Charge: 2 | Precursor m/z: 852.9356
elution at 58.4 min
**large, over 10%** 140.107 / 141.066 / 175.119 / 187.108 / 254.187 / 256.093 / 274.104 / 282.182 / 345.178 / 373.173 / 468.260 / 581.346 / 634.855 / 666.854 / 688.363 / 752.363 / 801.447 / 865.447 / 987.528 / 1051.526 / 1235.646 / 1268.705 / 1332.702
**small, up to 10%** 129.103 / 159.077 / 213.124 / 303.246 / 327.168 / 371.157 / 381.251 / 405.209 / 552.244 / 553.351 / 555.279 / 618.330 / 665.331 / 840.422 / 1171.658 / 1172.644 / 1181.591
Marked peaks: 141.066: b(2)-H2O; 159.077: b(2); 175.119: y(1); 254.187: internal-PK[Propionyl]-CO; 256.093: b(3)-H2O; 274.104: b(3); 282.182: internal-PK[Propionyl]; 345.178: a(4); 373.173: b(4); 381.251: internal-VPK[Propionyl]; 405.209: y(3); 468.260: internal-PK[Propionyl]W; 552.244: y(4); 581.346: internal-PK[Propionyl]WI; 618.330: y(9)++; 634.855: y(10)-CH4SO++; 665.331: y(5); 666.854: y(10)++; 688.363: y(6)-CH4SO; 752.363: y(6); 801.447: y(7)-CH4SO; 840.422: b(7); 865.447: y(7); 987.528: y(8)-CH4SO; 1051.526: y(8); 1235.646: y(9); 1268.705: y(10)-CH4SO; 1332.702: y(10)
Candidate sequences:
1. GTDVPK[Propionyl]WISIM[Oxidation]TER, fairly high
Modifications: propionylation on K6 and oxidation on M11
Monoisotopic mass: 1703.8553 Da
Explained intensity: 89%
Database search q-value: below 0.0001
Measured neutral mass: 1703.857 Da
Residues whose order the peaks leave open: G1-T2, T12-E13

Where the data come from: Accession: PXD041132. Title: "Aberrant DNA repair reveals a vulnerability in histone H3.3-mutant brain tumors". The sample under study is from Homo sapiens. Digestion enzyme: trypsin. Measured on Q Exactive HF (HCD).